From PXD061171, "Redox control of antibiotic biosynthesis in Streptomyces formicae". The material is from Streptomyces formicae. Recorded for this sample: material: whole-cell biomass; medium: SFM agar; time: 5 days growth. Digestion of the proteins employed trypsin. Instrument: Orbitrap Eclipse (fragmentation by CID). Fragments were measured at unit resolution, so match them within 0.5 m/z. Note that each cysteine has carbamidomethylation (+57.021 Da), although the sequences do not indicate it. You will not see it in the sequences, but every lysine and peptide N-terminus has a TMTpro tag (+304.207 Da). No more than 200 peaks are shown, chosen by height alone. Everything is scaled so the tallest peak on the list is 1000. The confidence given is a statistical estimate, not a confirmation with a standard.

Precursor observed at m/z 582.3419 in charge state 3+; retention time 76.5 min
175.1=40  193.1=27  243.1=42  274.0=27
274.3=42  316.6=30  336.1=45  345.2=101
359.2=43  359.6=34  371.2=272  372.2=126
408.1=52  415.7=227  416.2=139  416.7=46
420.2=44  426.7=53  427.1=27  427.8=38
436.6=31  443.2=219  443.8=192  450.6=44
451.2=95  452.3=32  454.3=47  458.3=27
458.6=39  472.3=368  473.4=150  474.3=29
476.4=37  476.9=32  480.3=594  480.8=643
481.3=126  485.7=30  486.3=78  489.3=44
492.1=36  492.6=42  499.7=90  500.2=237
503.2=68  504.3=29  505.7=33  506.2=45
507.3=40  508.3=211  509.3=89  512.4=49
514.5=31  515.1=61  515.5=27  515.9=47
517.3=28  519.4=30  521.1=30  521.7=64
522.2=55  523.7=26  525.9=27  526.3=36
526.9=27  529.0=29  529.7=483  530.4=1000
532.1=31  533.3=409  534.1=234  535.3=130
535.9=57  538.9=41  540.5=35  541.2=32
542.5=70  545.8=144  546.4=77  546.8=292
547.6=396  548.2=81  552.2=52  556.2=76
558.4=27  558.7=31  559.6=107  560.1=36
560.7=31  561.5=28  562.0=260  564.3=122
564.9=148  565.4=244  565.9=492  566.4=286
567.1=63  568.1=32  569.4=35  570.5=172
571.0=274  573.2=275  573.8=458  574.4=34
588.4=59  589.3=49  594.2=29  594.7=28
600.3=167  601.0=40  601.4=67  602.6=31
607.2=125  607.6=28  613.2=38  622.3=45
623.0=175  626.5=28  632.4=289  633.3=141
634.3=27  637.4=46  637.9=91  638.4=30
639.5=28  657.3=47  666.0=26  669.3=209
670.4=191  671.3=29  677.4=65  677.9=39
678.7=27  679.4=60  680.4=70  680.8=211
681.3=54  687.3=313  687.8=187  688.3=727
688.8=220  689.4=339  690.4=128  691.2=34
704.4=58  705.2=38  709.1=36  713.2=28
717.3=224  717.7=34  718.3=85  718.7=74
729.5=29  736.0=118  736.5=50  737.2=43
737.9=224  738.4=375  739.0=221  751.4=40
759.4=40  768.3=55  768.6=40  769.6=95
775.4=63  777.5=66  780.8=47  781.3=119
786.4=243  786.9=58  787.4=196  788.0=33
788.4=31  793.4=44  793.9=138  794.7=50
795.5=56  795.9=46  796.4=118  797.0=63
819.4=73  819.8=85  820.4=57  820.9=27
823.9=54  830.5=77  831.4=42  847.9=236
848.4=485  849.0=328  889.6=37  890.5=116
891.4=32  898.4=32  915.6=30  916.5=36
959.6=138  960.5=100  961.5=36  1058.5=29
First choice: IAVELEVSQTPVR, 90%
Elemental formula: C71[13C]7H134N18[15N]2O24 | Calculated mass: 1744.0055 Da | Precursor error: -1.0 ppm | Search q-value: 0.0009 | Protein's organism: Streptomyces formicae | Precursor neutral mass: 1744.004 Da | Residues whose order the peaks leave open: I1-A2, P11-V12
Ions assigned:
175.1  y(1) +R
371.2  y(3) +PV
472.3  y(4) +T
600.3  y(5) +Q
687.3  y(6) +S
786.4  y(7) +V
489.3  b(2) +IA
588.4  b(3) +V
717.3  b(4) +E
830.5  b(5) +L
959.6  b(6) +E
480.3  b(6) 2+
1058.5  b(7) +V
529.7  b(7) 2+
573.8  b(8) 2+ +S
688.3  b(10) 2+ +QT
473.4  y(4) M+1
831.4  b(5) M+1
960.5  b(6) M+1